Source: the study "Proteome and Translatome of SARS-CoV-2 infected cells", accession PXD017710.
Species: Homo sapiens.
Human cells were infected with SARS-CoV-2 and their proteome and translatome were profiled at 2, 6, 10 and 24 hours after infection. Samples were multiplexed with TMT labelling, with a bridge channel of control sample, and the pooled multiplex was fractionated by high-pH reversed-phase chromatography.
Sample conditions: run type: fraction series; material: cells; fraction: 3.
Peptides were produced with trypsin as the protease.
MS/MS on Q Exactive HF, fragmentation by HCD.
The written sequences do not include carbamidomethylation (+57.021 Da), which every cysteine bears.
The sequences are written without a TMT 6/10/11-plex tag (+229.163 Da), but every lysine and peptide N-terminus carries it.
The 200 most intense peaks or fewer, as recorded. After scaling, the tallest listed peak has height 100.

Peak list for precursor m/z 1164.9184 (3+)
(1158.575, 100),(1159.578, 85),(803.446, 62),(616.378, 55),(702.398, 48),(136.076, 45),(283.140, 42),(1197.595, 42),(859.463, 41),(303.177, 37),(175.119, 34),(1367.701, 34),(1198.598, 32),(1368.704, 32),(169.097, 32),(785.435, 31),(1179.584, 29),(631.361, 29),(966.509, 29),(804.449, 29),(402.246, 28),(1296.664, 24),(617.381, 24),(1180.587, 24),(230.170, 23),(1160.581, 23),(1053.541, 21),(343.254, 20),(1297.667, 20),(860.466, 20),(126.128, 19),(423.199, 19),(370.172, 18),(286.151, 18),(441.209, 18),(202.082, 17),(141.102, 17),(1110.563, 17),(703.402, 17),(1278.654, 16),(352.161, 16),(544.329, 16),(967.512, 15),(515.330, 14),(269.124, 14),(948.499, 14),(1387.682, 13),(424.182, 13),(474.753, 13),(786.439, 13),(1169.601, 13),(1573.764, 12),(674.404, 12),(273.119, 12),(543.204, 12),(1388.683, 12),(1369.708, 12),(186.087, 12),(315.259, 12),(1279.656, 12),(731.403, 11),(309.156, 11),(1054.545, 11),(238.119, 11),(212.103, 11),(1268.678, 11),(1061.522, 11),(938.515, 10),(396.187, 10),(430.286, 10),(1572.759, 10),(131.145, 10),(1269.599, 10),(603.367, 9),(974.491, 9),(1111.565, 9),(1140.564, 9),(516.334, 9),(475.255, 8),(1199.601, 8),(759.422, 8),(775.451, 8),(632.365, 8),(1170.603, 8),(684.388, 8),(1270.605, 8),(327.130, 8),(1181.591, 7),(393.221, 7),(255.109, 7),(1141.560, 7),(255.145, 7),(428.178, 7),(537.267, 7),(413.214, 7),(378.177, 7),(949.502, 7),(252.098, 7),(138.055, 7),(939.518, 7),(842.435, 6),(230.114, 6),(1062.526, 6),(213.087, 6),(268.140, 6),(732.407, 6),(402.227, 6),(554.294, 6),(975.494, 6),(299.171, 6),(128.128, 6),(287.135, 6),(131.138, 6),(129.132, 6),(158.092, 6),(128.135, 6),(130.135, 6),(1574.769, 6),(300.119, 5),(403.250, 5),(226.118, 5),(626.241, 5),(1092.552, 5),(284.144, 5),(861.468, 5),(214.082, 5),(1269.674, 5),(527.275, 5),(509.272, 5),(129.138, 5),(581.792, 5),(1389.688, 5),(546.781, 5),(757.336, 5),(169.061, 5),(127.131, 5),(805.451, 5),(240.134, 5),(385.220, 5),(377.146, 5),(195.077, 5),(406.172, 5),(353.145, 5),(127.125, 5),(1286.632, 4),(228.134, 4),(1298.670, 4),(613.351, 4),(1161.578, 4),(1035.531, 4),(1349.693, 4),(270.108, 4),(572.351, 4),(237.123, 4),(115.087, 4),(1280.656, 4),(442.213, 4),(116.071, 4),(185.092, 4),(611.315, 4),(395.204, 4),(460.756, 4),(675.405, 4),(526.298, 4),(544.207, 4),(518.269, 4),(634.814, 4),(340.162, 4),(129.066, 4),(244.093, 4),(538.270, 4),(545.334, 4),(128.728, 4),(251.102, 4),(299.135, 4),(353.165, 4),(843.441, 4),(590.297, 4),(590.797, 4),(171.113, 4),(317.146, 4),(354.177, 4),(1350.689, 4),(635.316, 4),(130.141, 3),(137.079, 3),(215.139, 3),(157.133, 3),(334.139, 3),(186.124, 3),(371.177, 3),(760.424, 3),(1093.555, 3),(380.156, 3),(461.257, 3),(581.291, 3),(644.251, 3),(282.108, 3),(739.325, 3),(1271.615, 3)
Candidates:
1) ISNSATYSGSVAPANSALGQTQPSDQDTLVQR, 99%
Molecular formula: C143[13C]4H239N42[15N]O55
Theoretical neutral mass: 3491.7331 Da
Matched intensity: 84%
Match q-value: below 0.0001
Source protein: PDZ and LIM domain protein 5 (PDLIM5, Q96HC4)
Protein's organism: Homo sapiens
Order taken from the database: P13-L18, G19-Q20
Peak labels: y1 +R 175.119, y2 +Q 303.177, y3 +V 402.246, y4 +L 515.330, y5 +T 616.378, y6 +D 731.403, y7 +Q 859.463, y8 +D 974.491, y9 +S 1061.522, y10 +P 1158.575, y11 +Q 1286.632, y12 +T 1387.682, y14 +GQ 1572.759, b1 +I 343.254, b2 +S 430.286, b3 +N 544.329, b4 +S 631.361, b5 +A 702.398, b6 +T 803.446, b7 +Y 966.509, b8 +S 1053.541, b9 +G 1110.563, b10 +S 1197.595, b11 +V 1296.664, b12 +A 1367.701, y1-17 158.092, y2-17 286.151, y3-17 385.220, y7-17 842.435, y10-18 1140.564, y11-17 1269.599, y11-18(2+) 634.814, b4-18 613.351, b5-18 684.388, b6-18 785.435, b7-18 948.499, b8-18 1035.531, b9-18 1092.552, b10-18 1179.584, b11-18 1278.654, b12-18 1349.693, a1 315.259, a4 603.367, a5 674.404, a6 775.451, a7 938.515, a10 1169.601, int. AP-28 141.102, int. AP 169.097, int. VA 171.113, int. PS 185.092, int. AN 186.087, int. SN 202.082, int. QT-18 212.103, int. TL 215.139, int. QP 226.118, int. VQ 228.134, int. QT 230.114, int. APA 240.134, int. DQ 244.093, int. YS 251.102, int. NSA-18 255.109, int. GQT-18 269.124, int. NSA 273.119, int. PSD-18 282.108, int. PAN 283.140, int. GQT 287.135, int. LGQ 299.171, int. PSD 300.119, int. APAN 354.177, int. PANS 370.172, int. QPSD 428.178, int. PANSA 441.209, int. PSDQD 543.204, int. PANSAL 554.294, int. PSDQDT 644.251, immonium Y 136.076, intact tag 230.170, reporter ion 126.128, reporter ion 127.125, reporter ion 127.131, reporter ion 128.128, reporter ion 128.135, reporter ion 129.132, reporter ion 129.138, reporter ion 130.135, reporter ion 130.141, reporter ion 131.138, reporter ion 131.145, immonium Y iso1 137.079, int. PAN iso1 284.144, int. PANS iso1 371.177, y3 iso1 403.250, int. PANSA iso1 442.213, y4 iso1 516.334, int. PSDQD iso1 544.207, b3 iso1 545.334, y5 iso1 617.381, b4 iso1 632.365, y11-18(2+) iso1 635.316, a5 iso1 675.405, b5 iso1 703.402, y6 iso1 732.407, b6-18 iso1 786.439, b6 iso1 804.449, b6 iso2 805.451, y7-17 iso1 843.441, y7 iso1 860.466, y7 iso2 861.468, a7 iso1 939.518, b7-18 iso1 949.502, b7 iso1 967.512, y8 iso1 975.494, b8 iso1 1054.545, y9 iso1 1062.526, b9-18 iso1 1093.555, b9 iso1 1111.565, y10-18 iso1 1141.560, y10 iso1 1159.578, y10 iso2 1160.581, y10 iso3 1161.578, a10 iso1 1170.603, b10-18 iso1 1180.587, b10-18 iso2 1181.591, b10 iso1 1198.598, b10 iso2 1199.601, y11-17 iso1 1270.605, y11-17 iso2 1271.615, b11-18 iso1 1279.656, b11-18 iso2 1280.656, b11 iso1 1297.667, b11 iso2 1298.670, b12-18 iso1 1350.689, b12 iso1 1368.704, b12 iso2 1369.708, y12 iso1 1388.683, y12 iso2 1389.688, y14 iso1 1573.764, y14 iso2 1574.769